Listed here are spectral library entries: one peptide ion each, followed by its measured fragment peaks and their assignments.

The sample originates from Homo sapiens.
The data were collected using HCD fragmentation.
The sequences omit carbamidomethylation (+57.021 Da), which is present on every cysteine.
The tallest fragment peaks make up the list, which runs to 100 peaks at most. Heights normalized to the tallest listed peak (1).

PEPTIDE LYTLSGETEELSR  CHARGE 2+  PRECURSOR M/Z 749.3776
110.072 0.083
120.081 0.237
129.102 0.190
130.086 0.053
136.076 0.589 Imm-Y
141.066 0.020
147.113 0.126
159.092 0.102
175.119 0.159 y(1)+
183.112 0.024 internal-LS-H2O
185.164 0.050
187.144 0.174 internal-TL-CO
193.097 0.049
197.128 0.020 internal-TL-H2O
201.087 0.022
201.123 0.054 internal-LS
215.139 0.214 internal-TL
225.123 0.022 internal-EL-H2O
227.102 0.058
230.114 0.022
235.107 0.044
237.123 0.181 internal-YT-CO
240.134 0.046 internal-LSG-H2O
243.133 0.090 internal-EL
244.092 0.050
246.156 0.061
247.108 0.025 internal-YT-H2O
249.133 0.020
249.159 0.509 a(2)+
258.144 0.020 internal-LSG
260.196 0.064
262.149 0.054 y(2)+
263.101 0.069
265.118 0.089 internal-YT
272.087 0.058
277.155 0.327 b(2)+
290.112 0.057
294.181 0.085
300.155 0.021
302.169 0.024 internal-TLS
312.178 0.025
326.171 0.022
332.197 0.026
334.175 0.022
343.125 0.194
343.162 0.022
360.191 0.295 b(3)-H2O+
361.148 0.095
375.233 0.048 y(3)+
378.202 0.298 b(3)+
444.278 0.027
445.280 0.086
447.226 0.020
456.212 0.093
472.274 0.022
473.277 0.025 b(4)-H2O+
490.193 0.097
504.279 0.025 y(4)+
546.298 0.052
567.310 0.021
569.255 0.025
591.283 0.052
601.285 0.025
602.296 0.112 y(11)-H2O++
633.319 0.076 y(5)+
648.313 0.022
683.822 0.028 y(12)-H2O++
697.356 0.042
718.339 0.072
731.359 0.022
734.367 0.155 y(6)+
740.359 0.051
745.359 0.043
764.349 0.046
827.404 0.200
835.389 0.027
855.409 0.041
863.406 0.103 y(7)+
920.432 0.486 y(8)+
922.421 0.020
946.422 0.021
963.449 0.056
984.462 0.055
989.452 0.052 y(9)-H2O+
1002.452 0.023
1007.463 1.000 y(9)+
1008.270 0.021
1042.487 0.023
1076.528 0.025
1085.495 0.108
1087.512 0.024
1120.545 0.331 y(10)+
1122.535 0.020
1181.561 0.056
1198.579 0.057
1203.568 0.052
1221.327 0.021
1221.595 0.520 y(11)+
1311.650 0.052
1384.645 0.051 y(12)+
Assignment confidence: 0.99